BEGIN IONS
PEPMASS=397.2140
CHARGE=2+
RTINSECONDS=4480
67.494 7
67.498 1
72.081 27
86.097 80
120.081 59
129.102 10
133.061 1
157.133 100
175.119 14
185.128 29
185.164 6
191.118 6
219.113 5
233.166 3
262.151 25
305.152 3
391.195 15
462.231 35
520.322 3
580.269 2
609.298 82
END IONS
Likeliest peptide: ALFAESR, confident
PTMs: none
Calculated mass: 792.4130 Da
Bonds covered: 5 of 6
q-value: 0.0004
Protein: Thioredoxin (trx, Q88QI2)
Residues: 129-135
Neutral mass: 792.413 Da
Order not fixed by the main ion series: A1-L2
Fragment annotation:
86.10  Imm-L/I
120.08  Imm-F
157.13  a2
175.12  y1
185.13  b2
191.12  internal FA-CO
219.11  internal FA
262.15  y2
305.15  y5²⁺
391.20  y3
462.23  y4
609.30  y5

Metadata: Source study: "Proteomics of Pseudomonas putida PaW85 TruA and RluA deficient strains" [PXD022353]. The sample material stems from Pseudomonas putida KT2440. The sample: strain: PaW85 (KT2440 isogenic); material: whole cells; genotype: truA deletion; medium: M9 glucose + casamino acids; time: mid-log phase. Proteins were subjected to digestion with trypsin. Spectra were acquired on LTQ Orbitrap XL.